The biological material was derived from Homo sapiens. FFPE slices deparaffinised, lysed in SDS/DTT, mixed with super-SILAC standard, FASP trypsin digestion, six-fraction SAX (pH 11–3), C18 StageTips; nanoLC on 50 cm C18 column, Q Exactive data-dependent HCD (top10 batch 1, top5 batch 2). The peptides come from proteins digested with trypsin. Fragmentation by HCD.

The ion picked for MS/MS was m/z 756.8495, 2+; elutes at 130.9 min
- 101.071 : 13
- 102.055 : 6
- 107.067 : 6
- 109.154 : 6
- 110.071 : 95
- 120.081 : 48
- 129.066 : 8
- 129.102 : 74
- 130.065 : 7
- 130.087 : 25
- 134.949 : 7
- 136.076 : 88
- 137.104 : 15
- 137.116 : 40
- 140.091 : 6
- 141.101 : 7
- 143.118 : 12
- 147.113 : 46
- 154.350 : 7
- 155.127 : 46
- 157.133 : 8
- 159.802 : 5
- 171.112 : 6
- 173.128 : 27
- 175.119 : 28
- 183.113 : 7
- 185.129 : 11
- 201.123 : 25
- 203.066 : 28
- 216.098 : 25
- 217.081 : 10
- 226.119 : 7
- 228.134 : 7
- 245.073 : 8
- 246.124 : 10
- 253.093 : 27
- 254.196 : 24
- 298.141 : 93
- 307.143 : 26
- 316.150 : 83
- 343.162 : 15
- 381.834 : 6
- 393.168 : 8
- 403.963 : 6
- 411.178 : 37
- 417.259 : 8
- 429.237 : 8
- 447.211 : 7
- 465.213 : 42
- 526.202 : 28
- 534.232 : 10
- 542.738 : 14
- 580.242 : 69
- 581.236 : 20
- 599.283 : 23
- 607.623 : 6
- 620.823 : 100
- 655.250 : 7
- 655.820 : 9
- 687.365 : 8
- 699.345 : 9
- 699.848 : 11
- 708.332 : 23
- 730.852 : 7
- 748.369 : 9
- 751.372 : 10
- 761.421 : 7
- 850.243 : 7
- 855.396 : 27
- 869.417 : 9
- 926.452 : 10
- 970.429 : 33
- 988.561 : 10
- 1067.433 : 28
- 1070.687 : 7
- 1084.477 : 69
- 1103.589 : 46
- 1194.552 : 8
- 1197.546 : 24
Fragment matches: y1 +K = 147.113 | y2 +C[+57.0215] = 307.143 | y4 +GT = 465.213 | y5 +N[+0.9840] = 580.242 | y6 +K = 708.332 | y7 +F = 855.396 | y8 +D = 970.429 | y9 +N = 1084.477 | y9^2 = 542.738 | y10 +I = 1197.546 | y10^2 = 599.283 | y11^2 +I = 655.820 | y12^2 +S = 699.345 | b2 +DS = 203.066 | b3 +I = 316.150 | b4 +I = 429.237 | y1-18 = 129.102 | y1-17 = 130.087 | y4-18 = 447.211 | y9-17 = 1067.433 | y9-17^2 = 534.232 | b3-18 = 298.141 | internal SI-28 = 173.128 | internal SI-18 = 183.113 | internal SI = 201.123 | internal IN = 228.134 | internal IND = 343.162 | immonium F = 120.081 | y12^2 M+1 = 699.848
Possible peptides: {"DSIINDFKN[+0.9840]GTC[+57.0215]K": "90%"}
Calculated mass: 1511.6926 Da; Error: -5.4 ppm; Explained intensity: 50%; Cleavages seen: 11 of 12; Protein match: Probable ATP-dependent RNA helicase DDX46 (DDX46, Q7L014); Protein's organism: Homo sapiens; Precursor neutral mass: 1511.684 Da; Order not fixed by the main ion series: G10-T11